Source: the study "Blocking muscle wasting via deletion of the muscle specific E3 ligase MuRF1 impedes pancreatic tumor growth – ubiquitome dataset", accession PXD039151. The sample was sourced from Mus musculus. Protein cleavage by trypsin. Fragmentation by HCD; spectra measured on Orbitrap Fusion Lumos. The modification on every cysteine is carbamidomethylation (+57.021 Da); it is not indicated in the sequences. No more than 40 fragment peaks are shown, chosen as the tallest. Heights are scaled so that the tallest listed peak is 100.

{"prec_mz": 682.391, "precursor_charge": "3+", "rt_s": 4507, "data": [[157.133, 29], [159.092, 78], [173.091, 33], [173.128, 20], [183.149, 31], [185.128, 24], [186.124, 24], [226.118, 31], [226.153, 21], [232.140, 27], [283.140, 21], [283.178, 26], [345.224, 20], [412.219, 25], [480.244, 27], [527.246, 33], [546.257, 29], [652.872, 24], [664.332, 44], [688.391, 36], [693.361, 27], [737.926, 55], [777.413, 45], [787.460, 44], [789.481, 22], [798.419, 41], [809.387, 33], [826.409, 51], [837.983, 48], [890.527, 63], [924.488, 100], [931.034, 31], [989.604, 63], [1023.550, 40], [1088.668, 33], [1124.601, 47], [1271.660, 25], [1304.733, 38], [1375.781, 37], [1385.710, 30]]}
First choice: LAWTVVASEVVTNSLKVTK, firm, 99%
Mods: none
Intensity explained: 40%
Bonds covered: 10 of 18
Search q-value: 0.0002
Protein match: Titin (Ttn, A2ASS6)
Location: 25553-25571
Taxon: Mus musculus
Measured neutral mass: 2044.151 Da
Labelled peaks: 789.481 -> y7, 890.527 -> y8, 989.604 -> y9, 1088.668 -> y10, 1304.733 -> y12, 652.872 -> y12²⁺, 1375.781 -> y13, 688.391 -> y13²⁺, 737.926 -> y14²⁺, 787.460 -> y15²⁺, 837.983 -> y16²⁺, 185.128 -> b2, 157.133 -> a2, 159.092 -> immonium W